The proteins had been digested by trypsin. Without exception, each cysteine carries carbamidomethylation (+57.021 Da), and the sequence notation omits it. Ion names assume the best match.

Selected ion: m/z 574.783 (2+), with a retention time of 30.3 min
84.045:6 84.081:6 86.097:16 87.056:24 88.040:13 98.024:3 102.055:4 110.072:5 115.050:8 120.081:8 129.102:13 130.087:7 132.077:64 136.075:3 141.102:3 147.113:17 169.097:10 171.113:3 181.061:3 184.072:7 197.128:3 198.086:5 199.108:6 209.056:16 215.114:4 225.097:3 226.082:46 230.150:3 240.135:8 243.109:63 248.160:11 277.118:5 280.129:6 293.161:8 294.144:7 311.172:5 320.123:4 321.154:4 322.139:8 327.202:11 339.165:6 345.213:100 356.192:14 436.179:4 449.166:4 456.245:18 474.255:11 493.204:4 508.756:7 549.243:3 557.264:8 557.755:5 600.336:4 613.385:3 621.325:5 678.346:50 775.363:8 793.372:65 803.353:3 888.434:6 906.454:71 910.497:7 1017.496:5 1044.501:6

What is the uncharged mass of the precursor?
The value is 1147.551 Da, the product of (m/z − 1.00728) and 2.

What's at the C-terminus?
Lysine, symbol K.

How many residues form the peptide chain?
Residue count: 10.

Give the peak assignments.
{"y3": 345.213, "y8": 906.454, "y7": 793.372, "b2": 243.109, "y6": 678.346, "b2-17": 226.082, "a1": 87.056, "y4-18": 456.245, "y1": 147.113, "immonium L/I": 86.097, "b3": 356.192, "y1-18": 129.102, "immonium D": 88.040, "y2": 248.160, "y4": 474.255, "y3-18": 327.202, "y7-18": 775.363, "immonium F": 120.081, "y1-17": 130.087, "y9-18(2+)": 508.756, "internal PT": 199.108, "immonium E-18": 84.045, "b3-17": 339.165, "immonium K-17": 84.081, "internal FE": 277.118, "y5": 621.325, "y9-17": 1017.496, "internal DGFE": 449.166, "a2": 215.114, "internal DGF": 320.123, "immonium E": 102.055, "y2-18": 230.150, "b2-18": 225.097, "internal PT-28": 171.113}

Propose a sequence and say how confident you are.
* NQLDGFEPTK (very high)